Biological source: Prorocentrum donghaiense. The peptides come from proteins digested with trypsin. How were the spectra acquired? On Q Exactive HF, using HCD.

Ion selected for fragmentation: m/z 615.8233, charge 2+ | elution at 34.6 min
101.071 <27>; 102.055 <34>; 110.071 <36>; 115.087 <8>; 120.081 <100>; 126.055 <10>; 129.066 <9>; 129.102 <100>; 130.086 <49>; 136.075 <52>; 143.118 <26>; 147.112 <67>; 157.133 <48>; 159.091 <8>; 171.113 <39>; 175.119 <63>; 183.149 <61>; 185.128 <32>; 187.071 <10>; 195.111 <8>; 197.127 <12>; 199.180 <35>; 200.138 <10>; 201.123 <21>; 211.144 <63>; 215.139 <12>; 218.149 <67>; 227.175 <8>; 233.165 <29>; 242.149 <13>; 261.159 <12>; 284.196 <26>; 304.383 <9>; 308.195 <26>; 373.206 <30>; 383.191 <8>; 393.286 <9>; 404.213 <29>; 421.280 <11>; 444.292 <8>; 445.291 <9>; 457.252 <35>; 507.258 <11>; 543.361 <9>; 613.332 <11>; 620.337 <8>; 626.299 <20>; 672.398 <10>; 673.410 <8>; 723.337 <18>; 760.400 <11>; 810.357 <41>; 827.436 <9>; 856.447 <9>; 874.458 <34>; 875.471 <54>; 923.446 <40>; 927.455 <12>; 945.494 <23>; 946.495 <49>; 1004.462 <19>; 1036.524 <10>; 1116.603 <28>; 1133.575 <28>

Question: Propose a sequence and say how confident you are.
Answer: PPLLSGFDGEAK
Chance of being right: 0.99
Other candidates: nothing close

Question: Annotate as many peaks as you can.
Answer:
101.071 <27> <unassigned>; 102.055 <34> <E immonium>; 110.071 <36> <unassigned>; 115.087 <8> <unassigned>; 120.081 <100> <F immonium>; 126.055 <10> <unassigned>; 129.066 <9> <unassigned>; 129.102 <100> <y1-H2O>; 130.086 <49> <y1-NH3>; 136.075 <52> <unassigned>; 143.118 <26> <unassigned>; 147.112 <67> <y1>; 157.133 <48> <unassigned>; 159.091 <8> <unassigned>; 171.113 <39> <unassigned>; 175.119 <63> <unassigned>; 183.149 <61> <unassigned>; 185.128 <32> <unassigned>; 187.071 <10> <unassigned>; 195.111 <8> <b2>; 197.127 <12> <unassigned>; 199.180 <35> <unassigned>; 200.138 <10> <y2-H2O>; 201.123 <21> <y2-NH3>; 211.144 <63> <unassigned>; 215.139 <12> <unassigned>; 218.149 <67> <y2>; 227.175 <8> <unassigned>; 233.165 <29> <unassigned>; 242.149 <13> <unassigned>; 261.159 <12> <unassigned>; 284.196 <26> <unassigned>; 304.383 <9> <unassigned>; 308.195 <26> <b3>; 373.206 <30> <unassigned>; 383.191 <8> <unassigned>; 393.286 <9> <a4>; 404.213 <29> <y4>; 421.280 <11> <b4>; 444.292 <8> <unassigned>; 445.291 <9> <unassigned>; 457.252 <35> <unassigned>; 507.258 <11> <unassigned>; 543.361 <9> <unassigned>; 613.332 <11> <unassigned>; 620.337 <8> <unassigned>; 626.299 <20> <unassigned>; 672.398 <10> <unassigned>; 673.410 <8> <unassigned>; 723.337 <18> <y7>; 760.400 <11> <unassigned>; 810.357 <41> <y8>; 827.436 <9> <b8>; 856.447 <9> <unassigned>; 874.458 <34> <unassigned>; 875.471 <54> <unassigned>; 923.446 <40> <y9>; 927.455 <12> <unassigned>; 945.494 <23> <unassigned>; 946.495 <49> <unassigned>; 1004.462 <19> <unassigned>; 1036.524 <10> <y10>; 1116.603 <28> <unassigned>; 1133.575 <28> <y11>

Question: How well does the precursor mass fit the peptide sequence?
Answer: The mass error is +2.3 ppm, as the calculated m/z is 615.8219.